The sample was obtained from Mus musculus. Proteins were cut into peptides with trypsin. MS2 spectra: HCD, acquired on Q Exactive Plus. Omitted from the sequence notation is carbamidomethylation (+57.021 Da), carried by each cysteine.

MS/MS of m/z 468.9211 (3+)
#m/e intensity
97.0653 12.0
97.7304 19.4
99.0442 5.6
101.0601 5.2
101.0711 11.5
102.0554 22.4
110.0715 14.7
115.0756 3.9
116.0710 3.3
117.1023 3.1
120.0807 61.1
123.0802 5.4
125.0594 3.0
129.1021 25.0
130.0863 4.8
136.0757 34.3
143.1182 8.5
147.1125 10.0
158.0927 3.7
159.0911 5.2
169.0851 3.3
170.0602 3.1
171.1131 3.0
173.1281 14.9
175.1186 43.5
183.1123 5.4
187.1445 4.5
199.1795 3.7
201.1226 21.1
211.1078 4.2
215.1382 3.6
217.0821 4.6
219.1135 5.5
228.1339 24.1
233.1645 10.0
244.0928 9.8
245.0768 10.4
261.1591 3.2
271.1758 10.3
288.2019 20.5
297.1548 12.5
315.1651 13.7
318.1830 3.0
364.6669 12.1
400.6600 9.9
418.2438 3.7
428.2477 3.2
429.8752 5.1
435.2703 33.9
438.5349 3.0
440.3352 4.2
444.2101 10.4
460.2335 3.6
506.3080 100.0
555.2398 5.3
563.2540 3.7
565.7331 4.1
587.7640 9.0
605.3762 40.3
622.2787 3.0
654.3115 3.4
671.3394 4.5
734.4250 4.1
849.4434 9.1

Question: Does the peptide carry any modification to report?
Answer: The answer is no.

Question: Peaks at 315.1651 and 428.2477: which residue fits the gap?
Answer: Here the gap is 113.0826, a match for leucine or isoleucine (L/I) with its residue mass of 113.0841.

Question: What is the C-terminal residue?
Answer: R = arginine.

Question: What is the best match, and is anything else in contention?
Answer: VQSLQDEVAFLR
Confidence in the match: high, 99%
Other candidates: none

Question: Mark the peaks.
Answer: y4 506.3080; immonium F 120.0807; y1 175.1186; y5 605.3762; y3 435.2703; b2 228.1339; immonium E 102.0554; internal SL 201.1226; y2 288.2019; internal SL-CO 173.1281; b3 315.1651; b3-H2O 297.1548; immonium Q 101.0711; internal SLQD 444.2101; internal DE 245.0768; y2-NH3 271.1758; internal FL-CO 233.1645; internal QD 244.0928; y7 849.4434; internal VA-CO 143.1182; internal AF 219.1135; internal SL-H2O 183.1123; internal DE-CO 217.0821; b6 671.3394; b2-NH3 211.1078; y6 734.4250; y3-NH3 418.2438; y1-NH3 158.0927; b6-NH3 654.3115; internal FL 261.1591; b4 428.2477; internal VAF 318.1830; internal VA 171.1131

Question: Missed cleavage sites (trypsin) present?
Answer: Count: 0.

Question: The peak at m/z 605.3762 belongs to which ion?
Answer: Ion: y5. m/z: 605.3762. Corresponds to the last 5 residues (VAFLR), charge 1+.